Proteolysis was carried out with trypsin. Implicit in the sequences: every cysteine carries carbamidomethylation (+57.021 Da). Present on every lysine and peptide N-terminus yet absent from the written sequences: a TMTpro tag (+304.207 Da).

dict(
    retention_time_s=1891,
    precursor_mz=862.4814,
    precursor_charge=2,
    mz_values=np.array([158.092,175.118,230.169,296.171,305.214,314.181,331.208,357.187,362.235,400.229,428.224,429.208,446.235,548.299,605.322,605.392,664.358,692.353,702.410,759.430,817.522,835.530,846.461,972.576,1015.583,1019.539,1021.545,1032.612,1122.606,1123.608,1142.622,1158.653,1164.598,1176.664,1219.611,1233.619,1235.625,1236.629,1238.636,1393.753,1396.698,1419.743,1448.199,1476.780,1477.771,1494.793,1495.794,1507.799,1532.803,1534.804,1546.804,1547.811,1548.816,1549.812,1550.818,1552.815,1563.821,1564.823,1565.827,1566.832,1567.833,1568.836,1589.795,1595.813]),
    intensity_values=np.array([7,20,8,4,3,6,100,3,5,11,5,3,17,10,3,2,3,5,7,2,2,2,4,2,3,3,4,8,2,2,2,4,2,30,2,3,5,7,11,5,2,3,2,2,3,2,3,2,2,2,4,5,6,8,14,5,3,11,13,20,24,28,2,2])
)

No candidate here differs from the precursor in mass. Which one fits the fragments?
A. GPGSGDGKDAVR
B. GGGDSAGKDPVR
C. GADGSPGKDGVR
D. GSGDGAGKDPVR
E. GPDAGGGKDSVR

C, GADGSPGKDGVR.

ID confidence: 99%
Peak assignments: y(1)+ (175.12), y(3)+ (331.21), y(4)+ (446.24), y(7)+ (1032.61), y(9)+ (1176.66), b(1)+ (362.24), b(3)+ (548.30), b(4)+ (605.32), b(5)+ (692.35), b(9)+ (1393.75), y(1)-NH3+ (158.09), y(3)-NH3+ (314.18), y(4)-H2O+ (428.22), y(4)-NH3+ (429.21), y(7)-NH3+ (1015.58), y(9)-H2O+ (1158.65), a(5)+ (664.36), internal-PGKD (702.41), internal-PGKDG (759.43), cleaved tag (305.21)